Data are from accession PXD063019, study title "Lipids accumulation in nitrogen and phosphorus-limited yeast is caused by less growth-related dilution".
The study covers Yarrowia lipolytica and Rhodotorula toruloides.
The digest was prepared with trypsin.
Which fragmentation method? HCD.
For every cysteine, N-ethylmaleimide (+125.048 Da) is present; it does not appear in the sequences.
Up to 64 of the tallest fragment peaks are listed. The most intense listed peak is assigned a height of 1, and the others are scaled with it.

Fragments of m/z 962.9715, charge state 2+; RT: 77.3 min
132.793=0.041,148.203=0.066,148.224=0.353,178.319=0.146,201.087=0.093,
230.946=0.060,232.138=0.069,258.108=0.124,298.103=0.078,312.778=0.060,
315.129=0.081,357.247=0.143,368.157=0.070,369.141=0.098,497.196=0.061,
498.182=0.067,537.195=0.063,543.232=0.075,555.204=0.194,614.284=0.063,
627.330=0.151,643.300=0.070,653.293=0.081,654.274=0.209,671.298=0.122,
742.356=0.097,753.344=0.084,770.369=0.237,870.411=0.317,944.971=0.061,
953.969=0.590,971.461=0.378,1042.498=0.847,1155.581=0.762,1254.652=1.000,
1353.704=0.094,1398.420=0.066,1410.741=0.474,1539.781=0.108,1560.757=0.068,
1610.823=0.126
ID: QGEAEGVVIATGAN(deam)TFFGR
Reliability: 0.99
Alternatives: -
PTMs: deamidation on N14; Formula: C84H129N23O29; Calculated monoisotopic mass: 1923.9327 Da; Cleavages seen: 11 of 18; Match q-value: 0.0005; Order not fixed by the main ion series: Q1-E3, G6-V7, G12-A13, T15-F17, G18-R19
Fragment ions: 1254.652 -> y12 | 1042.498 -> y10 | 1155.581 -> y11 | 953.969 -> prec-H2O++ | 1410.741 -> y14 | 971.461 -> y9 | 870.411 -> y8 | 770.369 -> b8 | 654.274 -> b7-NH3 | 555.204 -> b6-NH3 | 627.330 -> y5 | 1610.823 -> y16 | 258.108 -> internal GEA | 671.298 -> b7 | 1539.781 -> y15 | 369.141 -> b4-NH3 | 742.356 -> y6 | 201.087 -> internal EA | 753.344 -> b8-NH3 | 653.293 -> b7-H2O | 315.129 -> b3 | 298.103 -> b3-NH3 | 368.157 -> b4-H2O | 232.138 -> y2 | 498.182 -> b5-NH3 | 497.196 -> b5-H2O